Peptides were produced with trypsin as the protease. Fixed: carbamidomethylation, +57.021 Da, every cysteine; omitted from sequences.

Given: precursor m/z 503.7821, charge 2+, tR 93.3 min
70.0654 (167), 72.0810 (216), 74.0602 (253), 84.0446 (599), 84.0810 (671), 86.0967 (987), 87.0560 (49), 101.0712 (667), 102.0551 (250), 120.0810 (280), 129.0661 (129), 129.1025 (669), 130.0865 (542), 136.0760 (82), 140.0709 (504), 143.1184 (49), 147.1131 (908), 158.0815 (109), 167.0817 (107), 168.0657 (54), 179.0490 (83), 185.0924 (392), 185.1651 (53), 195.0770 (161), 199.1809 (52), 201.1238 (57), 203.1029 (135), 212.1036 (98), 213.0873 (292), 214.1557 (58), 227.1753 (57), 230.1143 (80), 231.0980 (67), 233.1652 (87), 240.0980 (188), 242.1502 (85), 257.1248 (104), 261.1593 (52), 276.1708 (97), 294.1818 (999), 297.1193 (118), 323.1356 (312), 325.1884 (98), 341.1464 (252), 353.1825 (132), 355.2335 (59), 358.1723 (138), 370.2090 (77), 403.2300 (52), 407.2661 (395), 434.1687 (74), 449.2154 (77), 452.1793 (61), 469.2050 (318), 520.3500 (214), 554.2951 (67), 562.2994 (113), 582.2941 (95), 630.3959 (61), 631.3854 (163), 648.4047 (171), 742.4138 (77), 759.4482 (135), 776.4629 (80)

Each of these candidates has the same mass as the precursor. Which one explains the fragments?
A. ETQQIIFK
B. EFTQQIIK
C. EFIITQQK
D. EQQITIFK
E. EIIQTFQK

ETQQIIFK, choice A.

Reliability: secure, 99%
Peaks accounted for:
74.0602	imm T
84.0446	imm E-18
84.0810	imm K-17
86.0967	imm L/I
101.0712	imm Q
102.0551	a1
120.0810	imm F
129.1025	y1-18
130.0865	y1-17
147.1131	y1
199.1809	internal-II-28
203.1029	a2
212.1036	internal-TQ-18
213.0873	b2-18
214.1557	internal-QI-28
227.1753	internal-II
230.1143	internal-TQ
231.0980	b2
233.1652	internal-IF-28
242.1502	internal-QI
257.1248	internal-QQ
261.1593	internal-IF
276.1708	y2-18
294.1818	y2
341.1464	b3-18
355.2335	internal-QII
358.1723	internal-TQQ
370.2090	internal-QQI
407.2661	y3
469.2050	b4-18
520.3500	y4
582.2941	b5-18
631.3854	y5-17
648.4047	y5
759.4482	y6-17
776.4629	y6